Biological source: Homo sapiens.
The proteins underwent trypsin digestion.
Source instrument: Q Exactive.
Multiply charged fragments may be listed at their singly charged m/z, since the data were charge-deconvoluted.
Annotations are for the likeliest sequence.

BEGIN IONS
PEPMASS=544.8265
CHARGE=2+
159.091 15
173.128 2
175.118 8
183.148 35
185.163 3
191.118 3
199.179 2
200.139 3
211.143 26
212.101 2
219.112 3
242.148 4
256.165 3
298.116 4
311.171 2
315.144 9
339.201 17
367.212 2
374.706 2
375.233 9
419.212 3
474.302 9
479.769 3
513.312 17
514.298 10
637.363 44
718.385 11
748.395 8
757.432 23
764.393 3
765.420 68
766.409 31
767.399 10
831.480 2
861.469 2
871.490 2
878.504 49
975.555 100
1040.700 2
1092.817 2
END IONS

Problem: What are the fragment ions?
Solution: 175.118: y1 +R, 375.233: y3 +LS, 474.302: y4 +V, 637.363: y5 +Y, 765.420: y6 +Q, 878.504: y7 +I, 975.555: y8 +P, 211.143: b2 +IP, 748.395: y6-NH3, 479.769: y8-NH3++, 183.148: a2, 242.148: int IQ, 339.201: int PIQ

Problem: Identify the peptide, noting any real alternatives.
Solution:
#1 IPIQYVLSR (near certain, 99%)

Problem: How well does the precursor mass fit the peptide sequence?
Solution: By calculation the m/z is 544.8268, which means an error of -0.5 ppm.

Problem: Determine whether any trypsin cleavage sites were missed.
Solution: No, none.

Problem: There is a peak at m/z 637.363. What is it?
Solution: The signal at m/z 637.363 corresponds to y5, namely the last 5 residues (YVLSR), charge 1+.

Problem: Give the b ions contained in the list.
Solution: b2.